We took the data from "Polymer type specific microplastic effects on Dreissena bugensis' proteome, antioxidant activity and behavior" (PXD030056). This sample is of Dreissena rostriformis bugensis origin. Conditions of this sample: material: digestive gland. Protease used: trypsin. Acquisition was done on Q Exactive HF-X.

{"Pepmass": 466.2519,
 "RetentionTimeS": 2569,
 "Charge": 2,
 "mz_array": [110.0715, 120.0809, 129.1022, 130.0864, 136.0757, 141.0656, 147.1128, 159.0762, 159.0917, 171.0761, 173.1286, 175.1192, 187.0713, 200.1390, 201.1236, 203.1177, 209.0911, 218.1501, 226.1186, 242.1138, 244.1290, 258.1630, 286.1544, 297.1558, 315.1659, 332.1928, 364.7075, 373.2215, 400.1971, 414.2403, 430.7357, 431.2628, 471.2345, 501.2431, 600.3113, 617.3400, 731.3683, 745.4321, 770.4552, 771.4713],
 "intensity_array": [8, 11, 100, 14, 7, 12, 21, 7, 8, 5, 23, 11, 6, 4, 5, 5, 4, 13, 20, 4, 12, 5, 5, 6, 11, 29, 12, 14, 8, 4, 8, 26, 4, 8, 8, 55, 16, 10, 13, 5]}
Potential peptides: {"ADKWVNAK": "99%"}
Precursor mass error: -3.3 ppm
Bond coverage: 7 of 7
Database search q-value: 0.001
Observed mass: 930.489 Da
Order not fixed by the main ion series: none
Annotation:
m/z 147.1128: y1
m/z 218.1501: y2
m/z 332.1928: y3
m/z 431.2628: y4
m/z 617.3400: y5
m/z 745.4321: y6
m/z 373.2215: y6++
m/z 430.7357: y7++
m/z 187.0713: b2
m/z 315.1659: b3
m/z 501.2431: b4
m/z 600.3113: b5
m/z 129.1022: y1-H2O
m/z 130.0864: y1-NH3
m/z 200.1390: y2-H2O
m/z 201.1236: y2-NH3
m/z 364.7075: y6-NH3++
m/z 297.1558: b3-H2O
m/z 159.0762: a2
m/z 244.1290: DK internal
m/z 286.1544: WV internal
m/z 400.1971: WVN internal
m/z 471.2345: WVNA internal
m/z 159.0917: imm W